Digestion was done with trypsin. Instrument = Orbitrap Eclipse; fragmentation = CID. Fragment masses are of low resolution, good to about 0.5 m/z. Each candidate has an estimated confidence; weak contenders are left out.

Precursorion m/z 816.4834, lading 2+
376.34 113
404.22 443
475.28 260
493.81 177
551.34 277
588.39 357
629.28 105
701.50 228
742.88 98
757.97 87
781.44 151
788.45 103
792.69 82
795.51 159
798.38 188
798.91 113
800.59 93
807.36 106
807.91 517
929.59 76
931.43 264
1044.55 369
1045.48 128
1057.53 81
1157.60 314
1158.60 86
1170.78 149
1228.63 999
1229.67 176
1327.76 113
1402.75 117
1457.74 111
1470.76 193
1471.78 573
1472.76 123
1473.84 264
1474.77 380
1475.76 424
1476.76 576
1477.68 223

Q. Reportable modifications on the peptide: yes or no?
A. Yes, report a TMTpro tag on the N-terminus.

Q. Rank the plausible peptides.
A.
1. (tmtpro)-VAIINNGALGMVR 0.99

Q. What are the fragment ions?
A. 376.34 -> a1; 404.22 -> b1; 475.28 -> b2; 588.39 -> b3; 629.28 -> y6-NH3; 701.50 -> b4; 798.38 -> b5-NH3; 807.91 -> precursor-H2O 2+; 929.59 -> b6; 931.43 -> y9; 1044.55 -> y10; 1045.48 -> y10 13C; 1057.53 -> b8; 1157.60 -> y11; 1158.60 -> y11 13C; 1170.78 -> b9; 1228.63 -> y12; 1229.67 -> y12 13C; 1457.74 -> b12

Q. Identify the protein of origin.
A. Acetolactate synthase (KY5_5671, A0A291QG58), residues 516 to 528 (not unique: other genes encoding it, 1).

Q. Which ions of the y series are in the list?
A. y9, y10, y11 and y12.